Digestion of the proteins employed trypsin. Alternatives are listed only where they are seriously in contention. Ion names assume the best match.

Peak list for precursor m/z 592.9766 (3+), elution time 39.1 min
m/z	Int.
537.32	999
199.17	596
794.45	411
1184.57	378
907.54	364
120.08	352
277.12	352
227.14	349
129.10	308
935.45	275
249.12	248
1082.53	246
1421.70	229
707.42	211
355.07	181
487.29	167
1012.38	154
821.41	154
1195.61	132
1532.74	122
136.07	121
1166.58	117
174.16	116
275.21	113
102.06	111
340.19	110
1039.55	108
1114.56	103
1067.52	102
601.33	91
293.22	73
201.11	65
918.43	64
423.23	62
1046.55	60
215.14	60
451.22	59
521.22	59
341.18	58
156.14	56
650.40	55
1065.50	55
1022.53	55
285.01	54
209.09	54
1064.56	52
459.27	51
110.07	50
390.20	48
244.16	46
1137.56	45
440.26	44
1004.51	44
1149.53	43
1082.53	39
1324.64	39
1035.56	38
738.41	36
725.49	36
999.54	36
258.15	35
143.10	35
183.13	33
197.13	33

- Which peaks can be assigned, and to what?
  y2 +KK	275.21
y4 +PD	487.29
y5 +N	601.33
y7 +GY	821.41
y8 +N	935.45
y9 +F	1082.53
y10 +L	1195.61
y11 +E	1324.64
y12 +P	1421.70
y1-H2O	129.10
y8-NH3	918.43
y9-NH3	1065.50
y13-H2O	1532.74
internal-IEP	340.19
internal-PDK	341.18
E immonium	102.06
F immonium	120.08
Y immonium	136.07

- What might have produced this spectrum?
  * LIEPELFNGYNPDKK - 0.99

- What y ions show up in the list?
  y2, y4, y5, y7, y8, y9, y10, y11 and y12.

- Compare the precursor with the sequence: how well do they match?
  The theoretical m/z is 592.9771, which gives an error of -0.8 ppm.

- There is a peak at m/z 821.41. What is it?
  The peak at m/z 821.41 is assigned to y7, which represents the last 7 residues (GYNPDKK), charge 1+.